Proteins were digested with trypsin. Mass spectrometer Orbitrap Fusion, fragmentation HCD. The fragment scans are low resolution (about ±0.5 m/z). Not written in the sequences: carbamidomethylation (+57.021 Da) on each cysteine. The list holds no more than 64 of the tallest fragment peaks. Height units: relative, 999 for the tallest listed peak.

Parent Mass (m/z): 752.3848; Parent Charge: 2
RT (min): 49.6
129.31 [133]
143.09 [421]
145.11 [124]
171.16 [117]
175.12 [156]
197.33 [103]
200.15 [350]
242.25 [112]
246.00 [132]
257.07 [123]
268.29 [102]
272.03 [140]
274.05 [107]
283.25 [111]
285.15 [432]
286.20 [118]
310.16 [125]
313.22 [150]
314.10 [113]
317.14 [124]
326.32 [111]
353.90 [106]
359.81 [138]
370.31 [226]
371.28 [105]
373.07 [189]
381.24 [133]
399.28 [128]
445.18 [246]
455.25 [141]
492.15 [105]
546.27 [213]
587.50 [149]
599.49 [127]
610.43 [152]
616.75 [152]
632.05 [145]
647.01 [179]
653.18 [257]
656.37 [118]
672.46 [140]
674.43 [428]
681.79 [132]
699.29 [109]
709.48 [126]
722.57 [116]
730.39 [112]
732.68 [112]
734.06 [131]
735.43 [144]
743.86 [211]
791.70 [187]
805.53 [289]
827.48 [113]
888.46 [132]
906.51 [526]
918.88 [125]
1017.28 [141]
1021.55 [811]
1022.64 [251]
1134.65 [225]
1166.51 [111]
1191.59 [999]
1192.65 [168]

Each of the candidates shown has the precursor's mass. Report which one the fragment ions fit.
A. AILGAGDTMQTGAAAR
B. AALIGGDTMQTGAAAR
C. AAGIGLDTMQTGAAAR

It's C: AAGIGLDTMQTGAAAR. Ion types: b and y; matched: 10 for A, 12 for B and 18 for C.

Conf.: confident
Identified fragments: [(143.09, "b2"), (175.12, "y1"), (200.15, "b3"), (285.15, "a4"), (313.22, "b4"), (317.14, "y3"), (370.31, "b5 or y4-H2O"), (455.25, "a6"), (546.27, "y6"), (656.37, "y7-H2O"), (674.43, "y7"), (699.29, "b8"), (805.53, "y8"), (888.46, "y9-H2O"), (906.51, "y9"), (1021.55, "y10"), (1022.64, "y10 iso1"), (1134.65, "y11"), (1191.59, "y12"), (1192.65, "y12 iso1")]